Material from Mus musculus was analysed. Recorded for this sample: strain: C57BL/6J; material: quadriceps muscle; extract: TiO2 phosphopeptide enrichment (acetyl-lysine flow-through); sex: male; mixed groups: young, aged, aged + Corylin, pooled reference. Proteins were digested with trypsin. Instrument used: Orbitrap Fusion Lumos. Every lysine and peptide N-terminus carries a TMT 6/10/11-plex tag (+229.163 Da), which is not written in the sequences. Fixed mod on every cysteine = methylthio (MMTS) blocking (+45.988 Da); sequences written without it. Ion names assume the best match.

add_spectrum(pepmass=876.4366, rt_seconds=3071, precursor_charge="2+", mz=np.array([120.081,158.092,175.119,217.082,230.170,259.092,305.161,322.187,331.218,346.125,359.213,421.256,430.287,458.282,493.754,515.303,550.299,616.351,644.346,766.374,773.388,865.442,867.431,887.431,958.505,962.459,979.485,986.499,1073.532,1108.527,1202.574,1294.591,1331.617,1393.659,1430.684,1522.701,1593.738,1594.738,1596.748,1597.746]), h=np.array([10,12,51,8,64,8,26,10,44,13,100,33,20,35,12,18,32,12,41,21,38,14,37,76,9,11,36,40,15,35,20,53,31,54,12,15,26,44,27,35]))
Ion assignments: 120.081 = F immonium | 158.092 = y1-NH3 | 175.119 = y1 | 217.082 = int. SE | 230.170 = intact tag | 259.092 = int. EE | 305.161 = y2-NH3 | 322.187 = y2 | 331.218 = a1 | 346.125 = int. SEE | 359.213 = b1 | 421.256 = y3 | 430.287 = a2 | 458.282 = b2 | 515.303 = b3 | 550.299 = y4 | 616.351 = a4 | 644.346 = b4 | 766.374 = y6 | 773.388 = b5 | 865.442 = y7 | 867.431 = p-H2O 2+ | 887.431 = b6 | 958.505 = a7 | 962.459 = y8-NH3 | 979.485 = y8 | 986.499 = b7 | 1073.532 = b8 | 1108.527 = y9 | 1202.574 = b9 | 1294.591 = y11 | 1331.617 = b10 | 1393.659 = y12 | 1430.684 = b11
Candidate: EVGEENVSEEVFR (99%)
Theoretical neutral mass: 1750.8576 Da
Share of listed intensity explained: 87%
Cleavages seen: 12 of 12
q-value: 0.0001
Neutral mass: 1750.859 Da